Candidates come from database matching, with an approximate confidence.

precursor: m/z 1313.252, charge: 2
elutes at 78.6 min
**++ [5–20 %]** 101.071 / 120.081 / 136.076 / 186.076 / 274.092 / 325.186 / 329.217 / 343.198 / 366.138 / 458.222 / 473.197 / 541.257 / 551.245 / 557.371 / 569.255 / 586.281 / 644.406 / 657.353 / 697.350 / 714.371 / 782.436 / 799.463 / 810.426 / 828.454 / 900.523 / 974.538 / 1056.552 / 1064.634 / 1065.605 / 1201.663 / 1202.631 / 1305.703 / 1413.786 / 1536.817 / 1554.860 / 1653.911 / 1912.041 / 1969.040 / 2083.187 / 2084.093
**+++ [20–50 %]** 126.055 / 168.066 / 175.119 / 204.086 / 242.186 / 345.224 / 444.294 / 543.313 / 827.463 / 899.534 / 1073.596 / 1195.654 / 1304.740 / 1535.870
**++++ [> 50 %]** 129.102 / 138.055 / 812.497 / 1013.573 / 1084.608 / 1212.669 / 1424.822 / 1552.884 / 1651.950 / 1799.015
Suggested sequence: LKSVDNGIFVQLVQANSPASLVGLR - 90%
Molecular formula: C117H197N33O35; Intensity explained: 66%; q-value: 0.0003; Source protein: Syndecan binding protein (SDCBP, A0A8D1PT18); Residues: 192-216; Organism: Sus scrofa; Residues the ladder does not order: L1-K2, V4-D5, L12-V13, P18-A19, G23-L24
Annotated peaks: {"101.07": "imm Q", "120.08": "imm F", "175.12": "y1", "242.19": "b2", "329.22": "b3", "345.22": "y3", "444.29": "y4", "543.31": "b5", "557.37": "y5", "644.41": "y6", "657.35": "b6", "697.35": "b7-NH3", "714.37": "b7", "799.46": "a8", "810.43": "b8-NH3", "812.50": "y8", "827.46": "b8", "899.53": "y9", "974.54": "b9", "1013.57": "y10", "1073.60": "b10", "1084.61": "y11", "1195.65": "y12-NH3", "1201.66": "b11", "1212.67": "y12", "1304.74": "p-NH3 2+", "1424.82": "y14", "1535.87": "y15-NH3", "1552.88": "y15", "1651.95": "y16", "1799.02": "y17", "2083.19": "y20"}

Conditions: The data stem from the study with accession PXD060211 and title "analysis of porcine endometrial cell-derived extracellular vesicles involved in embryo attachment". The sample was obtained from Sus scrofa domesticus. Sample details: strain: primary endometrial cells; material: extracellular vesicles from cell culture medium; medium: DMEM without fetal bovine serum. The peptides result from digestion with trypsin. Tandem mass spectra were obtained on Q Exactive.